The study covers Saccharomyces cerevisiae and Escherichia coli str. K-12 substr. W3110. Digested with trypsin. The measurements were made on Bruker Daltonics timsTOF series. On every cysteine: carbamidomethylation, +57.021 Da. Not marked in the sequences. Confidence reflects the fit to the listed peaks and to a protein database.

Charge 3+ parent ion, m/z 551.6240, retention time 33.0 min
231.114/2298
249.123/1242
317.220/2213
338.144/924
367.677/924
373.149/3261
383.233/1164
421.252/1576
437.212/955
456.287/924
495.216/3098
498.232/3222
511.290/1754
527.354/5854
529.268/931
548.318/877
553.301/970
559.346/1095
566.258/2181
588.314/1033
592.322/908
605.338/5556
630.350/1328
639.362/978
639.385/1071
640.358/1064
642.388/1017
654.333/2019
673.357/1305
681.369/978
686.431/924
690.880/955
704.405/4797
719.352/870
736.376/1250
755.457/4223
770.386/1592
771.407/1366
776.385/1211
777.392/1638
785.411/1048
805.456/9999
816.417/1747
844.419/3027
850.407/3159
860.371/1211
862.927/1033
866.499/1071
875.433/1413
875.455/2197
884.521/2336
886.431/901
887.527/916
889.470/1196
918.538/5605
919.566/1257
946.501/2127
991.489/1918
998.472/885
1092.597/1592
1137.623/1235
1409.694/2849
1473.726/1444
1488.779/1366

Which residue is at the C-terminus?
Lysine, written K.

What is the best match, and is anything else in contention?
EFNAVAHELDPIVAK
How sure: near certain
Other possibilities: none

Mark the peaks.
249.123 a2, 317.220 y3, 373.149 b3-H2O, 511.290 y9^2, 527.354 y5, 642.388 y6, 755.457 y7, 866.499 y8-H2O, 884.521 y8, 1092.597 y10, 1488.779 b14-H2O

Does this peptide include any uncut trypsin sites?
No missed cleavages.